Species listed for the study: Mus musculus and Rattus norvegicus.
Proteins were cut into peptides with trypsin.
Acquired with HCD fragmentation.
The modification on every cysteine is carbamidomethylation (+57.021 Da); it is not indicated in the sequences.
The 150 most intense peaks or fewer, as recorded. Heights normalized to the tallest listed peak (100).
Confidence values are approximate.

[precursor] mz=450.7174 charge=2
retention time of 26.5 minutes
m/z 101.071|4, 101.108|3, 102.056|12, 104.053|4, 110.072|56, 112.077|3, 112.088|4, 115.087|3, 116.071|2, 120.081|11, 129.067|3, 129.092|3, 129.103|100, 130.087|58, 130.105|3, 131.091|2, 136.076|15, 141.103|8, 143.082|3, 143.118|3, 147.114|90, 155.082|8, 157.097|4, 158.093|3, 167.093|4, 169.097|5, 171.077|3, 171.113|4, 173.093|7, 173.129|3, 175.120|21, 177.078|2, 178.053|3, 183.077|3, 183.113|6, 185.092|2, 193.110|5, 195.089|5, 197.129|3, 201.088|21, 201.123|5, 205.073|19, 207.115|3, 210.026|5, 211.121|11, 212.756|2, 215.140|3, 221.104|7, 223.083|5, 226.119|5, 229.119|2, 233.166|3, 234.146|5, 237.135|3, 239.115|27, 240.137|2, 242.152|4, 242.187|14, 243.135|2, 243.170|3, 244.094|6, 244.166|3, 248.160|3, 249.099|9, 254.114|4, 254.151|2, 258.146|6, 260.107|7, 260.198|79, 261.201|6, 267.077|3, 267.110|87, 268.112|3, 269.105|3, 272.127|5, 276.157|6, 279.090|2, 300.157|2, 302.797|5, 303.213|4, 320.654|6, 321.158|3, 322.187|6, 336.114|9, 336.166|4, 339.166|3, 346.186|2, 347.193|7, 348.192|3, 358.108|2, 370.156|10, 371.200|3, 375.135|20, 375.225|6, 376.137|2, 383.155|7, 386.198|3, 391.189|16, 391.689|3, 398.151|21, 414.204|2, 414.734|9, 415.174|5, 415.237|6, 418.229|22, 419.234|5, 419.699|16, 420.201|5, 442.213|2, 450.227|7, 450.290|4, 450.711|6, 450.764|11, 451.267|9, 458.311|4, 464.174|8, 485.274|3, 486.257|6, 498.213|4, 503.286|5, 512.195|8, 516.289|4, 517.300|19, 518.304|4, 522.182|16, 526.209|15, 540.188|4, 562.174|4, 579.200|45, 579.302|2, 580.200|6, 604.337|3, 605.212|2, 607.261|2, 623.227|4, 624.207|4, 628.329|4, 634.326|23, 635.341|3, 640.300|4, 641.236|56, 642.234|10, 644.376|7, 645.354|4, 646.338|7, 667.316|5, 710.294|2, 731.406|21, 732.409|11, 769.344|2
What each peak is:
mz,ion
101.07,imm(Q)
101.11,imm(K)
102.06,a(1)
104.05,imm(M)
110.07,imm(H)
129.10,y(1)-H2O
130.09,y(1)-NH3
130.11,y(1)-H2O isotope
131.09,y(1)-NH3 isotope
147.11,y(1)
201.12,int DL-CO
229.12,int DL
239.12,a(2)
242.19,y(2)-H2O
243.17,y(2)-NH3
244.09,int QD
249.10,b(2)-H2O
260.11,int MQ
260.20,y(2)
261.20,y(2) isotope
267.11,b(2)
268.11,b(2) isotope
269.11,int HM
370.16,a(3)
375.14,int MQD
375.23,y(3)
376.14,int MQD isotope
386.20,y(6)++
398.15,b(3)
485.27,y(4)-H2O
486.26,y(4)-NH3
498.21,a(4)
503.29,y(4)
512.20,int HMQD
526.21,b(4)
623.23,b(5)-H2O
624.21,b(5)-NH3
634.33,y(5)
641.24,b(5)
642.23,b(5) isotope
Best match: (+27.99)-THMQDLK
Certainty: good, 90%
Modifications: formylation on the N-terminus | Formula: C37H61N11O13S | Monoisotopic mass: 899.4171 Da | Precursor error: +3.5 ppm | Bonds covered: 6 of 6 | Precursor neutral mass: 899.420 Da